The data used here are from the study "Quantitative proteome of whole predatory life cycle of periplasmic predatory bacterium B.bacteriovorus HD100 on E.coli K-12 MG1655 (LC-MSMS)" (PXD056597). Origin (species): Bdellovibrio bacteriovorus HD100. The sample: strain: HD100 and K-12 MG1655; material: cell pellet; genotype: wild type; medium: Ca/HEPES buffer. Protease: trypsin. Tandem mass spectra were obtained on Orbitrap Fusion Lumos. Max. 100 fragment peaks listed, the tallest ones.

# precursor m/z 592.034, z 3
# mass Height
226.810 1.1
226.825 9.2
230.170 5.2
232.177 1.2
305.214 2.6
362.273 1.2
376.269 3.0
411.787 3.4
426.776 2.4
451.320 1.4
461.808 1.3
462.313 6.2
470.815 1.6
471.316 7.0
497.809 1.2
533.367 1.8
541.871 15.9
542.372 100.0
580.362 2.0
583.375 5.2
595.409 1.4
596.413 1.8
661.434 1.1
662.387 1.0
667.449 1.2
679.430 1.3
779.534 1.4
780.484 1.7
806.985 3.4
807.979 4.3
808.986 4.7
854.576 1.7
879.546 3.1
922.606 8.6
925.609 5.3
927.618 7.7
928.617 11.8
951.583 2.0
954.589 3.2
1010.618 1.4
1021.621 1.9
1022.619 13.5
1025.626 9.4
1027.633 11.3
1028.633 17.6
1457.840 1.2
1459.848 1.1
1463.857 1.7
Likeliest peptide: [TMTpro]-K[TMTpro]DAATVEK[TMTpro]
Match confidence: highly likely, 90%
Lower-ranked matches: none in contention
Modifications: a TMTpro tag on the N-terminus, a TMTpro tag on K1 and a TMTpro tag on K8
Molecular formula: C60[13C]21H139N13[15N]6O23
Explained intensity: 5%
Bond coverage: 5 of 7
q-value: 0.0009
Protein: DUF2520 domain-containing protein (B9G79_01715, A0A1Z3N4H2)
Order taken from the database: K1-D2
Identified fragments: y1 = 451.32 | y2 = 580.36 | y3 = 679.43 | y4 = 780.48 | b2^2+ = 426.78 | b4^2+ = 497.81 | b7^2+ = 662.39 | whole tag = 305.21